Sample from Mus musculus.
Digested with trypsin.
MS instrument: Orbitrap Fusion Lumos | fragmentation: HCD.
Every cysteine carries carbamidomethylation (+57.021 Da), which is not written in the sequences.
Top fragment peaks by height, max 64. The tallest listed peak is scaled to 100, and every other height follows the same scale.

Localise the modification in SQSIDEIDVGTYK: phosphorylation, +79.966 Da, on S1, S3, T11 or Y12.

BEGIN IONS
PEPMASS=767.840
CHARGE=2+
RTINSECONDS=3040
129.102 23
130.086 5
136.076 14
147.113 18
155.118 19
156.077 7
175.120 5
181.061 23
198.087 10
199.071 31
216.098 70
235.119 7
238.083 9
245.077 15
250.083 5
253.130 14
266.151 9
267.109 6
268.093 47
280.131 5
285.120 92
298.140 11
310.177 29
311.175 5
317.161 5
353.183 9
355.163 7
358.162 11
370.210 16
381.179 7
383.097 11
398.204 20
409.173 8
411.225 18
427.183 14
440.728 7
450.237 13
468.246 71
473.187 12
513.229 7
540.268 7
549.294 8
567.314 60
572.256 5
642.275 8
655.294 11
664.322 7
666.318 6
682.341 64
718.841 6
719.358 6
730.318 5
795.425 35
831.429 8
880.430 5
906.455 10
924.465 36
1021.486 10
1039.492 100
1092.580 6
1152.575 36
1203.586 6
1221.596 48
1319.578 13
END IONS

Assigned site S3: SQS[Phospho]IDEIDVGTYK. Judged by b_2 at 216.098 and y_11 at 1319.578, the fit is to S3 and not to S1. When tested against y_4 at 468.246, y_6 at 682.341 and y_9 at 1039.492, the placement at S3 holds and the placement at T11 does not. Ion evidence (y_4 at 468.246, y_6 at 682.341 and y_9 at 1039.492) fits S3, not Y12.

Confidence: 0.99
Assignments: 129.10 -> y_1-H2O | 130.09 -> y_1-NH3 | 136.08 -> imm(Y) | 147.11 -> y_1 | 198.09 -> b_2-H2O | 199.07 -> b_2-NH3 | 216.10 -> b_2 | 245.08 -> internal DE | 285.12 -> b_3-H3PO4 | 310.18 -> y_2 | 358.16 -> internal IDE | 383.10 -> b_3 | 398.20 -> b_4-H3PO4 | 411.23 -> y_3 | 450.24 -> y_4-H2O | 468.25 -> y_4 | 473.19 -> internal DEID | 513.23 -> b_5-H3PO4 | 567.31 -> y_5 | 642.28 -> b_6-H3PO4 | 682.34 -> y_6 | 795.43 -> y_7 | 906.46 -> y_8-H2O | 924.47 -> y_8 | 1021.49 -> y_9-H2O | 1039.49 -> y_9 | 1152.58 -> y_10 | 1221.60 -> y_11-H3PO4 | 1319.58 -> y_11